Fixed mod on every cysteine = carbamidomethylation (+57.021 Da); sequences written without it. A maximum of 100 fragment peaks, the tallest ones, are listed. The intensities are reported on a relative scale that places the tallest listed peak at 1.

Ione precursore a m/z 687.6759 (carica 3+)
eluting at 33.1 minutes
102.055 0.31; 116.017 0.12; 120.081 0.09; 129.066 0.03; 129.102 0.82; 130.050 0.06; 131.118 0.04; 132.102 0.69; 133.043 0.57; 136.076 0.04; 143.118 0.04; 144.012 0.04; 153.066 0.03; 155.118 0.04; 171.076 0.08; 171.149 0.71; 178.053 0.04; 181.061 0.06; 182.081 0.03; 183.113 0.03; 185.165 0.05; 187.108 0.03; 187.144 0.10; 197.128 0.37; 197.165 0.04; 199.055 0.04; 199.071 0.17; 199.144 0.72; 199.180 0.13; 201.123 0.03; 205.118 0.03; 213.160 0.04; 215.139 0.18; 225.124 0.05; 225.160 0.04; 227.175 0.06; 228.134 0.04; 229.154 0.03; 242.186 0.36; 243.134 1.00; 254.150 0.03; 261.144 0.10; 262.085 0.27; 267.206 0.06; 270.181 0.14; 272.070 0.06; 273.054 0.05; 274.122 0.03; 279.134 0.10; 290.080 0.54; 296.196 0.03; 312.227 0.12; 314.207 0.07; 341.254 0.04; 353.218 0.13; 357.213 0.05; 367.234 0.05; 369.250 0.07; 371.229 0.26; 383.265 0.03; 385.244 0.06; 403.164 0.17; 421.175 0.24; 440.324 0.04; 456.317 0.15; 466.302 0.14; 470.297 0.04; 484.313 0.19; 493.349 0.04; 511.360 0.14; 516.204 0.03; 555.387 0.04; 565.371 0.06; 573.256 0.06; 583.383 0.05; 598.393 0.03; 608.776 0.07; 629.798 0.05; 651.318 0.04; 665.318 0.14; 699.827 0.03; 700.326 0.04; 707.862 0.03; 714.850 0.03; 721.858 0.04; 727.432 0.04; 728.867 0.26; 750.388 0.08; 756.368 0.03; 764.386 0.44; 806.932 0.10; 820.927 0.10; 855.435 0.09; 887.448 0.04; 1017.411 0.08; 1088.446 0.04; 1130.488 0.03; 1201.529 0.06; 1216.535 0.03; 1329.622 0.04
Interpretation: VVIKASEVDDREDAICEL (secure)
Formula: C86H145N23O33S
Error: -1.8 ppm
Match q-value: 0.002
Specificity: one end was not made by the enzyme
Annotation:
ion	m/z
y2-H2O	243.134
b2	199.144
a2	171.149
y1	132.102
immonium C(cam)	133.043
b14 2+	764.386
immonium E	102.055
b13 2+	728.867
y3	421.175
y3-H2O	403.164
b5	511.360
b3	312.227
y2	261.144
b15 2+	820.927
internal VIK	341.254
b4	440.324
b7	727.432
b5-H2O	493.349
internal DDRE	516.204
b6	598.393

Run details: Organism of origin: Macrostomum lignano. The sample: strain: DV1; material: adhesive footprints. Protease for the digest: chymotrypsin. Mass spectrometer Q Exactive, fragmentation HCD.